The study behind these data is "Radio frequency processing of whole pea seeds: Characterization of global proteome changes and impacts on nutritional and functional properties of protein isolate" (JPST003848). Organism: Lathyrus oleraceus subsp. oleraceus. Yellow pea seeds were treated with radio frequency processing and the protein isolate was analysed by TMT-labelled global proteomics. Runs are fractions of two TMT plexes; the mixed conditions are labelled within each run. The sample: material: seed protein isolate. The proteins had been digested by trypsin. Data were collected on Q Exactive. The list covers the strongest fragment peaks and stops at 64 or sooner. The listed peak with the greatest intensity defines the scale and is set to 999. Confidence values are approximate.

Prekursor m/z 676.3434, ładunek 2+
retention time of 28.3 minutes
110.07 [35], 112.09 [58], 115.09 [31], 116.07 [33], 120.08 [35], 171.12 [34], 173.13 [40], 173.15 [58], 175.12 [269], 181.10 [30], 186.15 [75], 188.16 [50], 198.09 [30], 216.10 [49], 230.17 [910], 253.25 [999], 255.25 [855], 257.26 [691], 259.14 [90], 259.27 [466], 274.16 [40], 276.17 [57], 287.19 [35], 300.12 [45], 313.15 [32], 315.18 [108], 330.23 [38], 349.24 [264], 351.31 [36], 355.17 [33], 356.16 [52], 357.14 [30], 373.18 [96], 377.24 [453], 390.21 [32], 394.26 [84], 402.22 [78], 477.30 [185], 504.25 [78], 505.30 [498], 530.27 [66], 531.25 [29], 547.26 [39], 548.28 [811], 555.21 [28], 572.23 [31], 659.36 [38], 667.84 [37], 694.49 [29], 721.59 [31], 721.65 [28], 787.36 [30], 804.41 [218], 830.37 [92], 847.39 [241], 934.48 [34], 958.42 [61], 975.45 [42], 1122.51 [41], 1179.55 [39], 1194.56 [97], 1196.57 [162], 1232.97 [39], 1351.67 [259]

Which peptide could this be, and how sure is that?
{"[TMT6plex]-FQPSDGTNTR": 0.99}

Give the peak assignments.
175.12 (y1), 276.17 (y2), 390.21 (y3), 548.28 (y5), 847.39 (y8), 975.45 (y9), 377.24 (b1), 505.30 (b2), 804.41 (b5), 259.14 (y2-17), 373.18 (y3-17), 530.27 (y5-18), 531.25 (y5-17), 830.37 (y8-17), 958.42 (y9-17), 349.24 (a1), 477.30 (a2), 667.84 (p-17^2+), 300.12 (int(PSD)), 313.15 (int(QPS)), 357.14 (int(PSDG)), 572.23 (int(PSDGTN)), 112.09 (imm. R-17), 120.08 (imm. F), 230.17 (tag ion)

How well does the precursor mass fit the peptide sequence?
Using the theoretical m/z of 676.3438, one obtains an error of -0.6 ppm.

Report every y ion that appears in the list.
y1, y2, y3, y5, y8 and y9.

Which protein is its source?
Lipocalin/cytosolic fatty-acid binding domain-containing protein (KIW84_040233, A0A9D4X6I8, Pisum sativum), residues 31 to 40.

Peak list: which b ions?
b1, b2 and b5.